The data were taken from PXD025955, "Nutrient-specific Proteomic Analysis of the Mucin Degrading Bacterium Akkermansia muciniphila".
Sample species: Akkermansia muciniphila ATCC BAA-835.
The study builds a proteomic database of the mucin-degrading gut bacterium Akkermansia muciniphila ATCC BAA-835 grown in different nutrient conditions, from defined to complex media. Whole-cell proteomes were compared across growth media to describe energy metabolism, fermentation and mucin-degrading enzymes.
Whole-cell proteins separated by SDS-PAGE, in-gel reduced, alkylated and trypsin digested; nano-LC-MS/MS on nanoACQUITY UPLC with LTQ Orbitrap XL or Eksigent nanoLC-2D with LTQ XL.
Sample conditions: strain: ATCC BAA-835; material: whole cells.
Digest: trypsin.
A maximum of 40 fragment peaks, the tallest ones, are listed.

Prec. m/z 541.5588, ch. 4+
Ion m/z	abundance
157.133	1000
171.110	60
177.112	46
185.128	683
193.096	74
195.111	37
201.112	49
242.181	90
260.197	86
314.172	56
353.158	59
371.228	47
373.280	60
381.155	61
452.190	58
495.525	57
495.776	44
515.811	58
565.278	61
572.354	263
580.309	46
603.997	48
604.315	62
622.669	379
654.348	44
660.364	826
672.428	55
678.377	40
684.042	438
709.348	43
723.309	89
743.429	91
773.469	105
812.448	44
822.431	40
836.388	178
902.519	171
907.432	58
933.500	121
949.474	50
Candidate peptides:
1. IAIGADHAGVDLKETVAELLK [very strong, 99%]
Formula: C96H163N25O31 | Share of listed intensity explained: 77% | Protein: Serine hydroxymethyltransferase (glyA, B2UM06) | Location: 11-31 | Taxon: Akkermansia muciniphila
What each peak is: 260.197 y2; 373.280 y3; 672.428 y6; 773.469 y7; 902.519 y8; 515.811 y9++; 572.354 y10++; 743.429 y14++; 933.500 y18++; 622.669 y18+++; 660.364 y19+++; 495.525 y19++++; 684.042 y20+++; 185.128 b2; 157.133 a2; 314.172 internal AEL; 371.228 internal LKE; 495.776 y19++++ isotope